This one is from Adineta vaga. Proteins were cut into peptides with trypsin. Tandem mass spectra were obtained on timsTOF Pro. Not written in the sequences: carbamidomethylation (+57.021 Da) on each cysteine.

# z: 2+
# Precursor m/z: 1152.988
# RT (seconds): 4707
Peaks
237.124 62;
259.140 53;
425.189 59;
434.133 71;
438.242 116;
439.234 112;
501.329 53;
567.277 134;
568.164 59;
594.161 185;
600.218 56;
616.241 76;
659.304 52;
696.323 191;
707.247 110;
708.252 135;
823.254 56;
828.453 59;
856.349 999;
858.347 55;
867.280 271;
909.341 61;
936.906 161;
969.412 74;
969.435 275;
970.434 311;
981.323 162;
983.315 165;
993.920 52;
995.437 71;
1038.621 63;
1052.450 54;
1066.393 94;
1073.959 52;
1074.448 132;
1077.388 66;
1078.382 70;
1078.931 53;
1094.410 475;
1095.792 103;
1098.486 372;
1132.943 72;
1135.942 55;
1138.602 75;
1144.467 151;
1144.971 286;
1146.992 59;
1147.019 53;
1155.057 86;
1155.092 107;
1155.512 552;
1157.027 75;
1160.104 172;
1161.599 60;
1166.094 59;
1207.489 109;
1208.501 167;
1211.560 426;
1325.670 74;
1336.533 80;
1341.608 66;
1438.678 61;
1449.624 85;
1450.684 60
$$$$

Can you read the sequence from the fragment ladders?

Precursor record: m/z 1152.988 | charge 2+ | neutral mass 2303.961 Da.

y series, read from the C-terminus, beginning at water plus a proton (19.018):
y(n) 438.242: +419.224 = a gap, left open
y(n) 567.277: +129.035 = E
y(n) 696.323: +129.046 = E
y(n) 856.349: +160.026 = C(+57.02)
y(n) 969.435: +113.086 = L/I
y(n) 1098.486: +129.051 = E
y(n) 1211.560: +113.074 = L/I
y(n) 1438.678: +227.118 = possibly L/I + N, or Q + V (order not shown)
From the end of the y ladder to the whole peptide (MH+): 866.29 = a gap, left open

b series, N-terminal residue first, counted from a proton (1.007):
b(n) 434.133: +433.126 = a gap, left open
b(n) 594.161: +160.028 = C(+57.02)
b(n) 707.247: +113.086 = L/I
b(n) 867.280: +160.033 = C(+57.02)
b(n) 981.323: +114.043 = N
b(n) 1094.410: +113.087 = L/I
b(n) 1207.489: +113.079 = L/I
b(n) 1336.533: +129.044 = E
b(n) 1449.624: +113.091 = L/I

Result: [433.126]CLCNLLELCEE[419.224], incomplete where a mass is shown. I and L are not distinguished.

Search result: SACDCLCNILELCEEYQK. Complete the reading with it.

SAC[+57.0215]D weighs 433.127, for the gap of 433.126.
YQK weighs 419.217, for the gap of 419.224.
Calculated mass 2303.953 Da; observed 2303.961 Da.

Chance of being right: 0.99
Peak labels: y6+ at 856.349, b9+ at 1094.410, y9+ at 1211.560, y8+ at 1098.486, y7+ iso1 at 970.434, prec-NH3++ iso1 at 1144.971, y7+ at 969.435, b7+ at 867.280, y5+ at 696.323, b5+ at 594.161, b8+ at 981.323, prec-NH3++ at 1144.467, y4+ at 567.277, y3+ at 438.242, b6+ at 707.247, b10+ at 1207.489, b12+ at 1449.624, b11+ at 1336.533, b4+ at 434.133, b9-NH3+ at 1077.388, y11+ at 1438.678, y15++ at 993.920, y16++ at 1073.959